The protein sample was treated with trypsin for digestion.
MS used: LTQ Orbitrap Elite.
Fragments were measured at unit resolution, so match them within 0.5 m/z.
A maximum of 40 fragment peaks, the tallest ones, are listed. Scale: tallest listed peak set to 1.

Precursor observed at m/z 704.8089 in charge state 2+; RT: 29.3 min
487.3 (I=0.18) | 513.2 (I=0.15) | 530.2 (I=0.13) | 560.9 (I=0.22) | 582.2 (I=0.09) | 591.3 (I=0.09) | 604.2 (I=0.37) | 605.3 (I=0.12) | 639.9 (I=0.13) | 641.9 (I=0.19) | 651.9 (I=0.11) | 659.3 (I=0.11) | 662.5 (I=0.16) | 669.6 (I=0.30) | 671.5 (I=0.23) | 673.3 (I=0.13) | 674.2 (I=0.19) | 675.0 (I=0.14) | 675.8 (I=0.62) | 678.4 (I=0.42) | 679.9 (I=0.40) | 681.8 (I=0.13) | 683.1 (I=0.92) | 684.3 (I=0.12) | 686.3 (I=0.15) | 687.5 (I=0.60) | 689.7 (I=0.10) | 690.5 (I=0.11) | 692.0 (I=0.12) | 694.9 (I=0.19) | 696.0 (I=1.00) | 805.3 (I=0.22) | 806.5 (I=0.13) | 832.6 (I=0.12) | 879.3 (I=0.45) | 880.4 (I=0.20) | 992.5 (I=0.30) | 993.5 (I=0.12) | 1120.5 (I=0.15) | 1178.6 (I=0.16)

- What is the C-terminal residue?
  Arginine, R.

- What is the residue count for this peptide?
  Residues: 10.

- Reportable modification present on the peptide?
  Yes. What should be reported: carbamidomethylation on C1 and carbamidomethylation on C5.

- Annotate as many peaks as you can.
  513.2 -> b4-17 | 530.2 -> b4 | 560.9 -> y8^2 | 604.2 -> y4 | 605.3 -> y4 13C | 673.3 -> b5-17 | 696.0 -> parent-18^2 | 805.3 -> b6 | 806.5 -> b6 13C | 879.3 -> y6 | 880.4 -> y6 13C | 992.5 -> y7 | 993.5 -> y7 13C | 1120.5 -> y8

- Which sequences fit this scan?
  C[+57.0215]QKIC[+57.0215]DQWDR
Probability correct: 99%

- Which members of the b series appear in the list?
  b4 and b6.

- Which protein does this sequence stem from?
  Alpha-actinin-2 (Actn2, Q9JI91), residues 483 to 492.

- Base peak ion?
  You are looking at parent-18^2 at m/z 696.0, which corresponds to the whole peptide after loss of water.

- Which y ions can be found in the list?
  y4, y6, y7 and y8.